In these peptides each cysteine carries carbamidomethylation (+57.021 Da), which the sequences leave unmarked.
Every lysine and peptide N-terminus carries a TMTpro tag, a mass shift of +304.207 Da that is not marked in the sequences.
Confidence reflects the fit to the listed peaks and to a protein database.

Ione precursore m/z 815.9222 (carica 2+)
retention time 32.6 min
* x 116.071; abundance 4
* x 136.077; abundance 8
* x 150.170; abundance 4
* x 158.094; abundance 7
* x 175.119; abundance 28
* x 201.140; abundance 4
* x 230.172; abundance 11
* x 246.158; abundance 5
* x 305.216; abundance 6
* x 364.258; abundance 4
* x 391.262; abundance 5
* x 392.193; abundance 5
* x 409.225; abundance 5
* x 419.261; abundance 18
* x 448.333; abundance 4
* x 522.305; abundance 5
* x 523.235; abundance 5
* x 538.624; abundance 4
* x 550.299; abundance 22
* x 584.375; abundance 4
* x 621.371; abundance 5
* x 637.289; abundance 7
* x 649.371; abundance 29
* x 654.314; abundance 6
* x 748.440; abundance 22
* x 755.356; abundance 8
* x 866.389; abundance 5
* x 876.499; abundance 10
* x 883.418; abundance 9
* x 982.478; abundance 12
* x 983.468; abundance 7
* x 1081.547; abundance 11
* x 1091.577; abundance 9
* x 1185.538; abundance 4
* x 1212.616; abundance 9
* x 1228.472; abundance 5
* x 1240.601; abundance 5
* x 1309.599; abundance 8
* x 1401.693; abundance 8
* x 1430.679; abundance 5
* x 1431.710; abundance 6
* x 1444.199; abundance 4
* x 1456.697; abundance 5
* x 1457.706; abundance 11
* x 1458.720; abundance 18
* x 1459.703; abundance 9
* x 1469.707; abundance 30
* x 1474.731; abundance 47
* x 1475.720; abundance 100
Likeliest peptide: NMVVQTNMYAR, 0.99
Modified residues: only the fixed ones
Molecular formula: C63[13C]7H116N18[15N]2O20S2
Precursor mass error: +0.4 ppm
Matched intensity: 46%
Bonds covered: 10 of 10
Source protein: PiggyBac transposable element-derived protein 5 (Pgbd5, D3YZI9)
Protein positions: 136-146
Species: Mus musculus
Fragment assignments:
* x 116.071; abundance 4; id n/a
* x 136.077; abundance 8; id Y immonium
* x 150.170; abundance 4; id n/a
* x 158.094; abundance 7; id y1-NH3
* x 175.119; abundance 28; id y1
* x 201.140; abundance 4; id n/a
* x 230.172; abundance 11; id n/a
* x 246.158; abundance 5; id y2
* x 305.216; abundance 6; id whole tag
* x 364.258; abundance 4; id n/a
* x 391.262; abundance 5; id a1
* x 392.193; abundance 5; id y3-NH3
* x 409.225; abundance 5; id y3
* x 419.261; abundance 18; id b1
* x 448.333; abundance 4; id n/a
* x 522.305; abundance 5; id a2
* x 523.235; abundance 5; id y4-NH3
* x 538.624; abundance 4; id n/a
* x 550.299; abundance 22; id b2
* x 584.375; abundance 4; id n/a
* x 621.371; abundance 5; id a3
* x 637.289; abundance 7; id y5-NH3
* x 649.371; abundance 29; id b3
* x 654.314; abundance 6; id y5
* x 748.440; abundance 22; id b4
* x 755.356; abundance 8; id y6
* x 866.389; abundance 5; id y7-NH3
* x 876.499; abundance 10; id b5
* x 883.418; abundance 9; id y7
* x 982.478; abundance 12; id y8
* x 983.468; abundance 7; id n/a
* x 1081.547; abundance 11; id y9
* x 1091.577; abundance 9; id b7
* x 1185.538; abundance 4; id n/a
* x 1212.616; abundance 9; id y10
* x 1228.472; abundance 5; id n/a
* x 1240.601; abundance 5; id n/a
* x 1309.599; abundance 8; id n/a
* x 1401.693; abundance 8; id n/a
* x 1430.679; abundance 5; id n/a
* x 1431.710; abundance 6; id n/a
* x 1444.199; abundance 4; id n/a
* x 1456.697; abundance 5; id b10
* x 1457.706; abundance 11; id n/a
* x 1458.720; abundance 18; id n/a
* x 1459.703; abundance 9; id n/a
* x 1469.707; abundance 30; id n/a
* x 1474.731; abundance 47; id n/a
* x 1475.720; abundance 100; id n/a

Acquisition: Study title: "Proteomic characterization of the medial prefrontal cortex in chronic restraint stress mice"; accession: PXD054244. Sample origin: Mus musculus. Recorded for this sample: material: medial prefrontal cortex. The protease used was trypsin. Spectrometer: Orbitrap Fusion Lumos.